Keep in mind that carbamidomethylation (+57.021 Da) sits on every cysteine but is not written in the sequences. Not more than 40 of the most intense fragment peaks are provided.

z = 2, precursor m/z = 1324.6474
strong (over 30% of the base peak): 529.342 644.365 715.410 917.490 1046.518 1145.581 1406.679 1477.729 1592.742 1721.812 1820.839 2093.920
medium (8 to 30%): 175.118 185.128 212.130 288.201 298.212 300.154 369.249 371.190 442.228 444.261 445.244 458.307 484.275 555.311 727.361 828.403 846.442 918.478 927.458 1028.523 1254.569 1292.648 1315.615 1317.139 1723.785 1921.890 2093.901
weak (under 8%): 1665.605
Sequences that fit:
  LALADAGDTVEDANFVEAMADAGILR (99%)
Modifications: none | Formula: C113H182N30O41S | Calculated monoisotopic mass: 2647.2799 Da | Precursor neutral mass: 2647.280 Da | Residues whose order the peaks leave open: L1-A2, G7-D8, G23-I24
Peak labels: 175.118: y1, 185.128: b2, 288.201: y2, 298.212: b3, 300.154: int(LAD), 369.249: b4, 371.190: int(ALAD), 458.307: y4, 484.275: b5, 529.342: y5, 555.311: b6, 644.365: y6, 715.410: y7, 727.361: b8, 828.403: b9, 846.442: y8, 917.490: y9, 927.458: b10, 1028.523: y10-H2O, 1046.518: y10, 1145.581: y11, 1292.648: y12, 1315.615: parent-H2O^2, 1406.679: y13, 1477.729: y14, 1592.742: y15, 1721.812: y16, 1820.839: y17, 1921.890: y18

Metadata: The study covers Homo sapiens and Mus musculus. Experimental condition: method: HCD, Orbitrap MS/MS peak list (MaxQuant). Digestion: trypsin. The software merged each recognised isotope cluster into one peak at charge 1.